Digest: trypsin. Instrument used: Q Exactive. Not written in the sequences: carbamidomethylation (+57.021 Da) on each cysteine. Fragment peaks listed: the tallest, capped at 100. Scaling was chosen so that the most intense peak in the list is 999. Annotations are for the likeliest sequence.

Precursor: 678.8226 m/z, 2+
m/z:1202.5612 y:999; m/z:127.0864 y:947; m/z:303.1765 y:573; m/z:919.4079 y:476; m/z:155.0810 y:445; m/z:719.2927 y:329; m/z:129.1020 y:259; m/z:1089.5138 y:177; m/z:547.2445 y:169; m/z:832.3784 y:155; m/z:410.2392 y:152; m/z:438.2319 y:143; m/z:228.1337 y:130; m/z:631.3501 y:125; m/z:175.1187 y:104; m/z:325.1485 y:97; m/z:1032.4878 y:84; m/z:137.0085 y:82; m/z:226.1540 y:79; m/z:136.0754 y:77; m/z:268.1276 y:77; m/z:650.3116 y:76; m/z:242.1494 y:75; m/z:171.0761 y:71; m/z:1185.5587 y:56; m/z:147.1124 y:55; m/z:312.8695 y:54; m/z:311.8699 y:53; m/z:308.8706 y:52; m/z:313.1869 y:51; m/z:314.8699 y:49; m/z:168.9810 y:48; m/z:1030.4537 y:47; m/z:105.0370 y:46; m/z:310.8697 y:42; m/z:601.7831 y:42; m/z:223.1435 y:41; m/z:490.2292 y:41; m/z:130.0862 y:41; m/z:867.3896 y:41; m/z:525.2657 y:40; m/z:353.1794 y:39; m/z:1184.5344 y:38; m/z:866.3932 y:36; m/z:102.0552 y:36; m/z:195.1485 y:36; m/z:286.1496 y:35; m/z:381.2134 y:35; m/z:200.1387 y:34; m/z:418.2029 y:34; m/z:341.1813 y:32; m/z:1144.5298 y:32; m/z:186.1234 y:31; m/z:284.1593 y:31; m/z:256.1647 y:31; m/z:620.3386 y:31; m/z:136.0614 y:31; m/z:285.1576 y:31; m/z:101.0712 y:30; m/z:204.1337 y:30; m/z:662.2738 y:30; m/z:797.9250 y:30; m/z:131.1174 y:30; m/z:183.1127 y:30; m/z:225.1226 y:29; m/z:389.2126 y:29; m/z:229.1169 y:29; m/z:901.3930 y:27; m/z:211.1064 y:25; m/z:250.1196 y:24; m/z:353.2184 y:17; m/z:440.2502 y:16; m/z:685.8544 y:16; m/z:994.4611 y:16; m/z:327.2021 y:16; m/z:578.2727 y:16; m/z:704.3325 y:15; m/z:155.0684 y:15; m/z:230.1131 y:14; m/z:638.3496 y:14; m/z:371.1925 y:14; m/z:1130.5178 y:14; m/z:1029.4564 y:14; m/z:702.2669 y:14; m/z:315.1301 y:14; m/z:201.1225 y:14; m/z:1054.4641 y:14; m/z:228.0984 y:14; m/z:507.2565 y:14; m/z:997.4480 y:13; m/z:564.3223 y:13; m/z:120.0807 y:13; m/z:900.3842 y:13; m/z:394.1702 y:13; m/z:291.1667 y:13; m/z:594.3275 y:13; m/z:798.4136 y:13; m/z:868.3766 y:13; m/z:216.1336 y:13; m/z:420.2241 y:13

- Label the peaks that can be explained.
  y1 +R 175.1187
y2 +Q 303.1765
y3 +D 418.2029
y4 +E 547.2445
y5 +D 662.2738
y6 +G 719.2927
y7 +I 832.3784
y8 +S 919.4079
y9 +L 1032.4878
y10 +G 1089.5138
y11 +P[+15.9949] 1202.5612
y11²⁺ 601.7831
y12²⁺ +P 650.3116
b2 +GP 155.0810
b3 +P[+15.9949] 268.1276
b4 +G 325.1485
b5 +L 438.2319
b6 +S 525.2657
b7 +I 638.3496
b11 1054.4641
y2-NH3 286.1496
y6-NH3 702.2669
y8-H2O 901.3930
b3-H2O 250.1196
b5-H2O 420.2241
b6-H2O 507.2565
b7-H2O 620.3386
a2 127.0864
a5 410.2392
internal P[+15.9949]G 171.0761
internal PP[+15.9949]-CO 183.1127
internal LS 201.1225
internal PP[+15.9949] 211.1064
internal P[+15.9949]GL 284.1593
internal P[+15.9949]GLS 371.1925
internal PP[+15.9949]GL 381.2134
Q immonium 101.0712
E immonium 102.0552

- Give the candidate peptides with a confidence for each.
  {"GPP[+15.9949]GLSIGDEDQR": 0.90}

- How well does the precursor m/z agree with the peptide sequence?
  Against the calculated m/z of 678.8231, the error is -0.8 ppm.

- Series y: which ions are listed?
  y1, y2, y3, y4, y5, y6, y7, y8, y9, y10, y11 and y12.

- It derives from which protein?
  Collagen type IV alpha 2 chain (COL4A2, F6XFH9, Macaca mulatta), residues 414 to 426; the same sequence is also encoded elsewhere (other genes: 1).

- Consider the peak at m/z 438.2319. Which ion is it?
  Ion b5 is the peak at m/z 438.2319: the first 5 residues (GPPGL), charge 1+.